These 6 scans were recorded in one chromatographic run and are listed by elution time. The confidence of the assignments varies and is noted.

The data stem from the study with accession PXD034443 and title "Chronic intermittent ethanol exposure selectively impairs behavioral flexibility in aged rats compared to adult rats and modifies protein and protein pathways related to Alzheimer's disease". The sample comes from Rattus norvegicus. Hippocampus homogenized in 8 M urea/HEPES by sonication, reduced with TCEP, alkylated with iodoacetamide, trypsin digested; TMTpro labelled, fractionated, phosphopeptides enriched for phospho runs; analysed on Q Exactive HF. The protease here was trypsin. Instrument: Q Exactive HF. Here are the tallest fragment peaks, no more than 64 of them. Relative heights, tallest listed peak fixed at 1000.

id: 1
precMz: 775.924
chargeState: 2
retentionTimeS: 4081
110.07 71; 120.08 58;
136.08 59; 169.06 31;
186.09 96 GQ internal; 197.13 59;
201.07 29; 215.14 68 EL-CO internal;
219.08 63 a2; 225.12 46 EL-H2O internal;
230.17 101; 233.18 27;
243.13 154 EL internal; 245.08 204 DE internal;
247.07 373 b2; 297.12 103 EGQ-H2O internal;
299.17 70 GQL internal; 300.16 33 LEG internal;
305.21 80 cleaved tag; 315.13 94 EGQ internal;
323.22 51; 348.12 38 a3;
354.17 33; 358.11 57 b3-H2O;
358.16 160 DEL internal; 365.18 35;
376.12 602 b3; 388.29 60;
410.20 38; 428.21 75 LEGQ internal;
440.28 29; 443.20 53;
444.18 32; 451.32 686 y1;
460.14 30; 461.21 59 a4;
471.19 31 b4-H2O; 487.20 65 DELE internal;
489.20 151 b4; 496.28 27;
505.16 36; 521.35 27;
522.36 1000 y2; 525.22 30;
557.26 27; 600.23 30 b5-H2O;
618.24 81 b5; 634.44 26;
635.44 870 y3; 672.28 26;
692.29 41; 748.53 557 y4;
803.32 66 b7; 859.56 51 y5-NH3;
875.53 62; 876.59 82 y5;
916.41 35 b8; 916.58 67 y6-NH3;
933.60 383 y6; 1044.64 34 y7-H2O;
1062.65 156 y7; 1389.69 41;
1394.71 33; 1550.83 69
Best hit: MDELEGQLLAK[TMTpro] (prob. 0.99)
Monoisotopic mass: 1549.8346 Da | Explained intensity: 84% | Backbone bonds with an ion: 9 of 10 | Protein match: Neuronal pentraxin receptor (Nptxr, O35764) | Order taken from the database: M1-D2

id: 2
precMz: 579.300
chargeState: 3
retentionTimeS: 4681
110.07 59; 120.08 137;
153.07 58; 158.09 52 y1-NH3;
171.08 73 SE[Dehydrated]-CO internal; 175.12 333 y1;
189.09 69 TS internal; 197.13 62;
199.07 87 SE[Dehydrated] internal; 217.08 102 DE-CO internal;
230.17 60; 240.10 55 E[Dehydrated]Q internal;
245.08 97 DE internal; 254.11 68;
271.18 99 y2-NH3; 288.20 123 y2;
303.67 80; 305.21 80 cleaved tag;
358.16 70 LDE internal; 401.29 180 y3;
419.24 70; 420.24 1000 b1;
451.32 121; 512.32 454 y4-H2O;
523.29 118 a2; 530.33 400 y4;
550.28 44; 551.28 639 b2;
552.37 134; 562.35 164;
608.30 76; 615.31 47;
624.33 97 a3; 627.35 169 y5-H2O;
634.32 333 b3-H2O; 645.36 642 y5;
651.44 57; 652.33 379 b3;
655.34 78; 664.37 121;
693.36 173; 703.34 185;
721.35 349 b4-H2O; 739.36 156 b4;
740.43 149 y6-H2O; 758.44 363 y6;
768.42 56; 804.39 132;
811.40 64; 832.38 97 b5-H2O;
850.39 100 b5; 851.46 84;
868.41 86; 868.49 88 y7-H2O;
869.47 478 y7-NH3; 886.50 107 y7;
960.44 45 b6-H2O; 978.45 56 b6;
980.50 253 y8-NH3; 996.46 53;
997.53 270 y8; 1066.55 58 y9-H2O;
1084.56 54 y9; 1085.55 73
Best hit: [TMTpro]-DMTSE[Dehydrated]QLDEILR (prob. 0.60); or [TMTpro]-DMTS[Dehydrated]EQLDEILR (prob. 0.25)
These differ only in where the modification sits.
Protein match: Sodium/potassium-transporting ATPase subunit alpha-2 (Atp1a2, P06686)

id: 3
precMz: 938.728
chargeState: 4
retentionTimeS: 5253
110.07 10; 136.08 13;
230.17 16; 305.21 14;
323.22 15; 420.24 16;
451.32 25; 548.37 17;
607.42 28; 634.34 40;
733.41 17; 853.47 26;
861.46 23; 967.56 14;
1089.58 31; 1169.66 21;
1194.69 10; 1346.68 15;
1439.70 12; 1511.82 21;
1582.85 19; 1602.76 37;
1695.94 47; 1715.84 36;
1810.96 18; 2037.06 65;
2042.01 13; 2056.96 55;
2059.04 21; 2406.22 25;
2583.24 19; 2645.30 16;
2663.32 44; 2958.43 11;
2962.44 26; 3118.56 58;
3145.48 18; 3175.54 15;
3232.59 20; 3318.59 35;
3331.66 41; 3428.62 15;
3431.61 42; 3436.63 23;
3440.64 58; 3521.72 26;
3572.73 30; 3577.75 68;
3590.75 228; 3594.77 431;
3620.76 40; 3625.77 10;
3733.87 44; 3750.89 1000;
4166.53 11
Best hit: unassigned

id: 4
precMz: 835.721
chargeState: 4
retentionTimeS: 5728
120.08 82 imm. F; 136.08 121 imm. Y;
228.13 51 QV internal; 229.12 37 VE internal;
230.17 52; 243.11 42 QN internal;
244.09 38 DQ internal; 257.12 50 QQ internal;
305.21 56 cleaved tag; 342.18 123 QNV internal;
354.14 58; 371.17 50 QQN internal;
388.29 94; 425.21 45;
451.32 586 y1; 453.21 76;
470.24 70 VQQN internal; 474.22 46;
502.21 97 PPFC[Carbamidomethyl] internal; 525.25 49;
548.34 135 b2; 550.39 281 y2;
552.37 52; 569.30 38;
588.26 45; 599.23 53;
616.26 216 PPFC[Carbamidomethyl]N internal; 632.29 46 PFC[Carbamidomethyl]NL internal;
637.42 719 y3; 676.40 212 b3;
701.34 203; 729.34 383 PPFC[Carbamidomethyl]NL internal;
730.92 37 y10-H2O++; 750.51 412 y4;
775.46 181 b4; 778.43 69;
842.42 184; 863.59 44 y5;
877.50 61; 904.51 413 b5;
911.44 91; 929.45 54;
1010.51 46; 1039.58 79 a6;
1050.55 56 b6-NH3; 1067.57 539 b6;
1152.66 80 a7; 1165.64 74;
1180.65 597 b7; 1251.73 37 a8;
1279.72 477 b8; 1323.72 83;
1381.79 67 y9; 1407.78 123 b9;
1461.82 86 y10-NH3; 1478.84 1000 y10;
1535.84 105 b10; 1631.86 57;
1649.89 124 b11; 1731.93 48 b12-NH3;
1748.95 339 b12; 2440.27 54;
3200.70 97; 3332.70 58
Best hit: K[TMTpro]DQVEYLVQQNVIPPFC[Carbamidomethyl]NLLSVK[TMTpro] (prob. 0.99)
Monoisotopic mass: 3338.8558 Da | Explained intensity: 83% | Backbone bonds with an ion: 18 of 22 | Protein match: Importin subunit alpha (Kpna3, Q56R18) | Order taken from the database: K1-D2, P15-N18

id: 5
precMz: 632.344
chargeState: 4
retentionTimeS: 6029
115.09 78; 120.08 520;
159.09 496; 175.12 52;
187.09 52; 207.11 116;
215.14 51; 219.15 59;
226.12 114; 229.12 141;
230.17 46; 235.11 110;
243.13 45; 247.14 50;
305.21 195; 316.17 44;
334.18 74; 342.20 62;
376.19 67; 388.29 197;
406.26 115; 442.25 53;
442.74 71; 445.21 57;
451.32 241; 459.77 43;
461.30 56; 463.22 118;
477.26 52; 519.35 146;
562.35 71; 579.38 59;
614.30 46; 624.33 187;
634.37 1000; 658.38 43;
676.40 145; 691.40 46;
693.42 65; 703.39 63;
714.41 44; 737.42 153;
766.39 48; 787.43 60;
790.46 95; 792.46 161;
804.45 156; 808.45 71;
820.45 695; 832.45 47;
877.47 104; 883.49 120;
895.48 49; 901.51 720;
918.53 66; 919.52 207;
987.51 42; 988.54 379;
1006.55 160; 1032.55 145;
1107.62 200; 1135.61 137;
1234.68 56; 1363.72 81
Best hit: not identified

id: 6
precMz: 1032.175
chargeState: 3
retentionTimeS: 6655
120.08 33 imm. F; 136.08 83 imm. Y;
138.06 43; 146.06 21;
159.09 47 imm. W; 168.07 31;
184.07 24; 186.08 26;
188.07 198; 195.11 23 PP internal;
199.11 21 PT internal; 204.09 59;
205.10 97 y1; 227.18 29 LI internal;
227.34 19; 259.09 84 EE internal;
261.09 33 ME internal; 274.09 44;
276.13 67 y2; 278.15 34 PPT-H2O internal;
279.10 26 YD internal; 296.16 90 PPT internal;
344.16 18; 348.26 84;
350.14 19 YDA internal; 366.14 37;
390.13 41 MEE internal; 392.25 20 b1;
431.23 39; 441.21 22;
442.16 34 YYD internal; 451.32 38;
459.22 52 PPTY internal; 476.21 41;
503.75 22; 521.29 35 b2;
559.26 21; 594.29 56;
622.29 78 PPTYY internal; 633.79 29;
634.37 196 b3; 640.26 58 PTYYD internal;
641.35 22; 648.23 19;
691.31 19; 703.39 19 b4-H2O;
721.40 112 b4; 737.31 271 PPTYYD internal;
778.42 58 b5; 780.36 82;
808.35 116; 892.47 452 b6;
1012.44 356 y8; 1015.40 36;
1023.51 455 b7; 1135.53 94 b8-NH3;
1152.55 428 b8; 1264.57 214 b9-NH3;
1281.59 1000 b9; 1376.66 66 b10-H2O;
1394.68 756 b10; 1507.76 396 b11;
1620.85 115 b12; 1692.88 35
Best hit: [TMTpro]-SELSGNMEELILALFMPPTYYDAW (prob. 0.99)
Monoisotopic mass: 3093.5040 Da | Explained intensity: 83% | Backbone bonds with an ion: 15 of 23 | Protein match: Annexin (Anxa7, F7F6D1) | Order taken from the database: A13-M16, P17-D22